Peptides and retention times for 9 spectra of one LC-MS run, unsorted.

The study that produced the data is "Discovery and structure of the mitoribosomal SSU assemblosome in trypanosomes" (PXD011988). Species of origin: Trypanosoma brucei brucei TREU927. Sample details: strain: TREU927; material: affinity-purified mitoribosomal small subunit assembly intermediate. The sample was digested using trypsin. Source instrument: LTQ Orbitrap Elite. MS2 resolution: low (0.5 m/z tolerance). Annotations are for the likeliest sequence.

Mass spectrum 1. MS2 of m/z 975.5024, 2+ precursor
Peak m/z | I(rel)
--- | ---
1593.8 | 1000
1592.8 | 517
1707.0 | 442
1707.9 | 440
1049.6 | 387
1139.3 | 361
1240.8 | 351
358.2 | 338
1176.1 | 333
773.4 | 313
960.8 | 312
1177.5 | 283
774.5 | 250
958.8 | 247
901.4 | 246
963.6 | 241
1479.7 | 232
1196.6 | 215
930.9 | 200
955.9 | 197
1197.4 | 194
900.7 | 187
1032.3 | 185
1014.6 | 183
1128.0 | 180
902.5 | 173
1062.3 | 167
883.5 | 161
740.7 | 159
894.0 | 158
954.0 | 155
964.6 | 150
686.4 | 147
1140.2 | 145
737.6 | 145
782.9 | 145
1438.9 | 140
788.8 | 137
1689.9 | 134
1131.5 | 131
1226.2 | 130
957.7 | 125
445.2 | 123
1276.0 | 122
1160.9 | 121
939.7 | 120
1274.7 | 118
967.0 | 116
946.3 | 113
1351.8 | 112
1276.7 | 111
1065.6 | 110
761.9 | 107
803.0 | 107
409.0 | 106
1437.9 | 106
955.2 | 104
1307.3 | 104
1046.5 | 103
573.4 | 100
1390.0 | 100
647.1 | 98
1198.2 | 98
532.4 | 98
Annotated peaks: y3 +NPK (358.2); y7 (686.4); y8 +S (773.4); y9 +Q (901.4); y10 +L (1014.6); y11^2 +M (573.4); y12 +E (1274.7); b9 (1049.6); b10 +Q (1177.5); b12 +SS (1351.8); b14 +GA (1479.7); b15 +L (1592.8); b16 +N (1707.0); y9-18 (883.5); b16-17 (1689.9); y9 isotope (902.5); b16 isotope (1707.9)
Best hit: IINTAYEMLQSSGALNPK
Estimated confidence: 99%
Elution time: 54.8 minutes

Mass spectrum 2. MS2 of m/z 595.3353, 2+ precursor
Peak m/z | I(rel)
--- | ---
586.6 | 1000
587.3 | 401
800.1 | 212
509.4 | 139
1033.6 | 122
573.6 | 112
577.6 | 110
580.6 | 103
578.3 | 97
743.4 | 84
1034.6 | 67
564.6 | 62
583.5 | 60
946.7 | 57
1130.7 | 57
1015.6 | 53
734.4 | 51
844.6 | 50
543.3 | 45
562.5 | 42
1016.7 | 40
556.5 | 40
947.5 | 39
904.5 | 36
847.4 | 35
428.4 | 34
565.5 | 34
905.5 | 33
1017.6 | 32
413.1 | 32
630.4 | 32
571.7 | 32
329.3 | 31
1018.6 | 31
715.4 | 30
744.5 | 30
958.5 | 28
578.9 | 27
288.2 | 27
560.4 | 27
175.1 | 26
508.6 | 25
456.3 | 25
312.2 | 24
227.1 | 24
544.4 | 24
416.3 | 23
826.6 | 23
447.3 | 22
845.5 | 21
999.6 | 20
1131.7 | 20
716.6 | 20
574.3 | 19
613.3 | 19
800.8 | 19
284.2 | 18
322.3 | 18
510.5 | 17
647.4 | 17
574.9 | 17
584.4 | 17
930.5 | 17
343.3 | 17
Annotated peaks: y1 +R (175.1); y4 +TNG (447.3); y5 +L (560.4); y7 +SS (734.4); y8 +L (847.4); y10 +SV (1033.6); b3 +RSV (343.3); b4 +L (456.3); b6 +SS (630.4); b7 +L (743.4); b8 +T (844.6); b9 +N (958.5); y3-17 (329.3); b2-17 (227.1); b6-17 (613.3); b8-18 (826.6); a4 (428.4); a7 (715.4); prec-18^2 (586.6); b7 isotope (744.5); b8 isotope (845.5); y10 isotope (1034.6)
Best hit: RSVLSSLTNGR
Estimated confidence: 99%
Elution time: 17.7 minutes

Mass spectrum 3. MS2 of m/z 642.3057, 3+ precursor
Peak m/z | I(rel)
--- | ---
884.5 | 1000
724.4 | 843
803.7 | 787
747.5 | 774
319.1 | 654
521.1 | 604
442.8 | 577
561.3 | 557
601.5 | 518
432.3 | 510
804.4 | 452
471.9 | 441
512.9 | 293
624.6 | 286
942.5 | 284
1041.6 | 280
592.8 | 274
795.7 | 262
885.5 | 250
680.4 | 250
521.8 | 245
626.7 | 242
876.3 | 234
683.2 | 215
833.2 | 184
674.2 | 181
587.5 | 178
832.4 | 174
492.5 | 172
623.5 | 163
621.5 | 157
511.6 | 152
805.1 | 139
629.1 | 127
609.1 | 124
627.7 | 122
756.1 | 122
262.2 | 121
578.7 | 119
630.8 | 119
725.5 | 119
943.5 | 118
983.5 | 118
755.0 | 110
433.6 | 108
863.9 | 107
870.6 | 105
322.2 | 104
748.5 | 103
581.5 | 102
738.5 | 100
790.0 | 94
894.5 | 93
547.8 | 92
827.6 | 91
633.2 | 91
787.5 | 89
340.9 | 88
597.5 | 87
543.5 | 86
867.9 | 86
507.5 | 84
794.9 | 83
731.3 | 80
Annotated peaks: y2 +SR (262.2); y3 +G (319.1); y4 +L (432.3); y5 +E (561.3); y6 +Y (724.4); y7 +C[+57.0215] (884.5); y7^2 (442.8); y8 +V (983.5); y8^2 (492.5); y10^2 +FD (623.5); b3 +AHL (322.2); b6^2 +PFN (340.9); b8 +FD (942.5); b8^2 (471.9); b9 +V (1041.6); b9^2 (521.1); b10^2 +C[+57.0215] (601.5); b12^2 +YE (747.5); b13^2 +L (803.7); b14^2 +G (832.4); b12-18^2 (738.5); b6 or y11^2 (680.4); y6 isotope (725.5); y7 isotope (885.5); b8 isotope (943.5)
Best hit: AHLPFNFDVC[+57.0215]YELGSR
Estimated confidence: 99%
Elution time: 55.4 minutes

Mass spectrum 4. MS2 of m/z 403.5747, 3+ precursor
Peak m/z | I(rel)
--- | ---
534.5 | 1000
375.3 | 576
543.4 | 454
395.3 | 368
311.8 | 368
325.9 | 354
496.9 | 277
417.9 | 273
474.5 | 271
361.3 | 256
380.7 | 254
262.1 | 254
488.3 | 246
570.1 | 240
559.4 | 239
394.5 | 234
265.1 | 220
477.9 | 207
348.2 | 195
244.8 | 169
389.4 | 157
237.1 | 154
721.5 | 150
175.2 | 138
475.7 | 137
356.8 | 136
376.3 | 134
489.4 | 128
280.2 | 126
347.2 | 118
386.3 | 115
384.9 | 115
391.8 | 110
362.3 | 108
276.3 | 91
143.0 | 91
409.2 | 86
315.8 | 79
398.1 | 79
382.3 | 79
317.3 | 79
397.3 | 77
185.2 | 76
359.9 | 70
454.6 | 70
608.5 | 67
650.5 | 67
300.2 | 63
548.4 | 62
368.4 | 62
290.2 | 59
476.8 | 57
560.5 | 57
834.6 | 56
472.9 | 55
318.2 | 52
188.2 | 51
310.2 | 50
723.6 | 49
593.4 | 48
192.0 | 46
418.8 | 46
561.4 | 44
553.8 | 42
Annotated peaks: y1 +R (175.2); y2 +S (262.1); y3 +L (375.3); y3^2 (188.2); y4 +L (488.3); y4^2 (244.8); y5 +A (559.4); y5^2 (280.2); y6^2 +A (315.8); y10^2 (548.4); b5^2 (290.2); b6 +A (650.5); b6^2 (325.9); b7 +A (721.5); b7^2 (361.3); b8 +L (834.6); b8^2 (417.9); b9^2 +L (474.5); y3 isotope (376.3); y5 isotope (560.5)
Best hit: LTHQVAALLSR
Estimated confidence: 99%
Elution time: 21.7 minutes

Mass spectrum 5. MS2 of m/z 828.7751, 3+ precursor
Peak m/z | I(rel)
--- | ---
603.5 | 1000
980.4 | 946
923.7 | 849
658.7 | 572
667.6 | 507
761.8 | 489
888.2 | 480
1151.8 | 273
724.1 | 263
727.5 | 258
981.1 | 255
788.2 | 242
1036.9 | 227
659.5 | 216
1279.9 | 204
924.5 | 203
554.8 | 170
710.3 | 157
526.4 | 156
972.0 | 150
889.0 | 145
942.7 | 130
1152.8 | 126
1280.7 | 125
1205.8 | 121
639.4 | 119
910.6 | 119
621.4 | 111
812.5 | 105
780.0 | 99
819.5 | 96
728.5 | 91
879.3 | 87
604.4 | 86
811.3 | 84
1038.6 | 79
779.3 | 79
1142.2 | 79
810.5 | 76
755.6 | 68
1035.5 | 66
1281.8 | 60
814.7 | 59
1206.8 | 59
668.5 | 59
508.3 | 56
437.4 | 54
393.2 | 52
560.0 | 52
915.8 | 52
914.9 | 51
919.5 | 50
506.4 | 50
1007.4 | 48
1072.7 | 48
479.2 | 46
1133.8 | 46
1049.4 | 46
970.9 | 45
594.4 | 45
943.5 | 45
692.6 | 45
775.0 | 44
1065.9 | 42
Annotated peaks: y7 (727.5); y11 (1205.8); y11^2 (603.5); y12^2 +Q (667.6); y13^2 +L (724.1); y14^2 +Q (788.2); y16^2 +EA (888.2); y17^2 +A (923.7); y18^2 +L (980.4); y19^2 +L (1036.9); y21^3 +PL (761.8); b5 (526.4); b6 +L (639.4); b9 +AEA (910.6); b10 +Q (1038.6); b11 +L (1151.8); b12 +Q (1279.9); b19^2 (1007.4); y11-18^2 (594.4); y12-18^2 (658.7); b6-18 (621.4); b7-18 (692.6); y16-18^2 or b16^2 (879.3); y7 isotope (728.5); b11 isotope (1152.8); y11 isotope (1206.8); b12 isotope (1280.7)
Best hit: DSPLLLAEAQLQPHEDPGTIALR
Estimated confidence: 99%
Elution time: 62.1 minutes

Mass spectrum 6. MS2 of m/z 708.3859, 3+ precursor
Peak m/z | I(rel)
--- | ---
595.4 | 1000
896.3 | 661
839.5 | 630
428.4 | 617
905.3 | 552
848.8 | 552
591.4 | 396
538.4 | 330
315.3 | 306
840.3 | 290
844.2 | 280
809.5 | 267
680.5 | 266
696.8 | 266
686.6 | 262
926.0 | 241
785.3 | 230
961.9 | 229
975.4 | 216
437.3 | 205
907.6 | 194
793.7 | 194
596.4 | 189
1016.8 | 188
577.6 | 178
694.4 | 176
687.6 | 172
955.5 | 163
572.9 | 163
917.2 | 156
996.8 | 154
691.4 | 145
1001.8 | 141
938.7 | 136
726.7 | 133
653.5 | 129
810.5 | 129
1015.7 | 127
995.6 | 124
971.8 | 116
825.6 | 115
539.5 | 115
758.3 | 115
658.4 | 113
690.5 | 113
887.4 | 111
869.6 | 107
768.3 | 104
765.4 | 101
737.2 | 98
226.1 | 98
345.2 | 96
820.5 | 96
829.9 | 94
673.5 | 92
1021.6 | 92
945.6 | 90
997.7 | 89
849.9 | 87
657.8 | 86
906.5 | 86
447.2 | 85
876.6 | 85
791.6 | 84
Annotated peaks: y3 +YVR (437.3); y4 +T (538.4); y5 +G (595.4); y6 +V (694.4); y7 +D (809.5); y9 +DA (995.6); y15^2 (848.8); y16^2 +I (905.3); y17^2 +L (961.9); b3 +NSL (315.3); b4 +I (428.4); b5 +Y (591.4); b9 (1015.7); b15^2 (793.7); b16^2 +T (844.2); y4 isotope (539.5); y5 isotope (596.4); y7 isotope (810.5)
Best hit: NSLIYLPTLLDADVGTYVR
Estimated confidence: 99%
Elution time: 81.1 minutes

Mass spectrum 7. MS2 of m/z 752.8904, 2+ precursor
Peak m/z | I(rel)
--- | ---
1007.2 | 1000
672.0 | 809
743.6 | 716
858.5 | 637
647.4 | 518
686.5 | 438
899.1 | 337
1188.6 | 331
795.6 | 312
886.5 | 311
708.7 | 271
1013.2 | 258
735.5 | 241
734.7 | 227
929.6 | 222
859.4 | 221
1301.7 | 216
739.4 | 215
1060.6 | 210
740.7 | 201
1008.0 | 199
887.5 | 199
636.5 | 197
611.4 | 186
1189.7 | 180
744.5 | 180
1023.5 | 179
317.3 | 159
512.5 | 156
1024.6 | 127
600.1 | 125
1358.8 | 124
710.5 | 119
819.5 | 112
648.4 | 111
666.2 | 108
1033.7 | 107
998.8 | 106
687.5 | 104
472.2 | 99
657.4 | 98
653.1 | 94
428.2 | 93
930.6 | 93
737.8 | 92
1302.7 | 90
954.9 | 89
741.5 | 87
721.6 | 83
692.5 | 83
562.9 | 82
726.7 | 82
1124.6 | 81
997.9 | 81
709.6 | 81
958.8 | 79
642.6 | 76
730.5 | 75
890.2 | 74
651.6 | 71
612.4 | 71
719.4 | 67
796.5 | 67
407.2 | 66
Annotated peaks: y3 +LGK (317.3); y6 +AMQ (647.4); y8 +GD (819.5); y10 +TL (1033.7); y12^2 +RD (653.1); b4 (472.2); b6 +TL (686.5); b8 +GD (858.5); b9 +A (929.6); b10 +M (1060.6); b11 +Q (1188.6); b12 +L (1301.7); b12^2 (651.6); b13 +G (1358.8); b12-18^2 (642.6); y6 isotope (648.4); b6 isotope (687.5); b8 isotope (859.4); b9 isotope (930.6); b11 isotope (1189.7); b12 isotope (1302.7)
Best hit: SLRDTLGDAMQLGK
Estimated confidence: 99%
Elution time: 40.7 minutes

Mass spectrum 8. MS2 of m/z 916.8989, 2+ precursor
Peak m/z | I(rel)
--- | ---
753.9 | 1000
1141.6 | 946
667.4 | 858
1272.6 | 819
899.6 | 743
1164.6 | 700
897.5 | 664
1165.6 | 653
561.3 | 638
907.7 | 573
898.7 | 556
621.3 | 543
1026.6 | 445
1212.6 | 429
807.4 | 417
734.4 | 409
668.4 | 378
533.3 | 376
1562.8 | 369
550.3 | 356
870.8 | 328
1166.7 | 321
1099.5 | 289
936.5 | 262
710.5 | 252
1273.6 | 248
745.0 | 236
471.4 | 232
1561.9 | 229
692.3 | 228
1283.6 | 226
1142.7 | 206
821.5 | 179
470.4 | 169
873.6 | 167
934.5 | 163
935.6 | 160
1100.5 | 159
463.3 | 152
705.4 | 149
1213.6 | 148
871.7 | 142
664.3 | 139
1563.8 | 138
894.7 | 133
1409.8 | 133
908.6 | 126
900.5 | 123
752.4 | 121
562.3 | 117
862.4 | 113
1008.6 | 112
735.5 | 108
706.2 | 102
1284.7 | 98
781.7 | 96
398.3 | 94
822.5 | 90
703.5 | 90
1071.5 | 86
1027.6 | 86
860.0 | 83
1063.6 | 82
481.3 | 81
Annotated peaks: y4 (463.3); y5 +S (550.3); y6 +A (621.3); y7 +L (734.4); y8 +Y (897.5); y9 +E (1026.6); y10 +D (1141.6); y11 +M (1272.6); y12 +H (1409.8); y12^2 (705.4); y13^2 +P (753.9); b5 (561.3); b6 +M (692.3); b7 +D (807.4); b8 +E (936.5); b9 +Y (1099.5); b10 +L (1212.6); b11 +A (1283.6); y9-18 (1008.6); y13-18^2 (745.0); a6 (664.3); a5 or y5-17 (533.3); prec-18^2 (907.7); b5 isotope (562.3); y7 isotope (735.5); y9 isotope (1027.6); b9 isotope (1100.5); y10 isotope (1142.7); b10 isotope (1213.6); y11 isotope (1273.6); b11 isotope (1284.7)
Best hit: [-17.0265]-QTNPHMDEYLASSNSR
Estimated confidence: 99%
Elution time: 27.4 minutes

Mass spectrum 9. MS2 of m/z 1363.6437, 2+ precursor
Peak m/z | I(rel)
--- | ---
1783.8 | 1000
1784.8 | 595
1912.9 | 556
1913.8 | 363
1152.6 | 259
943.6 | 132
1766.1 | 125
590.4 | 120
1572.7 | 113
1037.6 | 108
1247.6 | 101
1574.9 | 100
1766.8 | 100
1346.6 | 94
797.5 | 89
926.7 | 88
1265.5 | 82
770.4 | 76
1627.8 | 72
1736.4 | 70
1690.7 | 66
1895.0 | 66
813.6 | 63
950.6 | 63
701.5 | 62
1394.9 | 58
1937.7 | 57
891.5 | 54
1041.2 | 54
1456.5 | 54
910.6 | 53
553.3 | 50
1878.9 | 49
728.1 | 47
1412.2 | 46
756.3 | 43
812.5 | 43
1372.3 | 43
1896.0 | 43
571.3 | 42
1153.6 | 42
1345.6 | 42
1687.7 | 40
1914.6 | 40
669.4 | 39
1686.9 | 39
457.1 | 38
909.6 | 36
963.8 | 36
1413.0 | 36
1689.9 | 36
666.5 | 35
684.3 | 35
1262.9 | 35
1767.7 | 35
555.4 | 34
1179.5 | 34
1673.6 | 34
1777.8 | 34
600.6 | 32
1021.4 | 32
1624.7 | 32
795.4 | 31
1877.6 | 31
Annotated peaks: y5 (590.4); y8 +C[+57.0215]SI (950.6); y9 +S (1037.6); y10 +D (1152.6); y11 +L (1265.5); y13 +C[+57.0215]F (1572.7); y14 +N (1686.9); y15 +P (1783.8); y16 +E (1912.9); b6 (701.5); b8 +IE (943.6); b13 (1574.9); b14 +D (1689.9); y11-18 (1247.6); y15-17 (1766.8); y16-18 (1895.0); b5-17 (571.3); b6-17 (684.3); b7-17 (797.5); b8-17 (926.7); y10 isotope (1153.6); y14 isotope (1687.7); y15-17 isotope (1767.7); y15 isotope (1784.8); y16 isotope (1913.8)
Best hit: IMQNTIIEPNC[+57.0215]FLDSC[+57.0215]SIGPFNR
Estimated confidence: 99%
Elution time: 69.4 minutes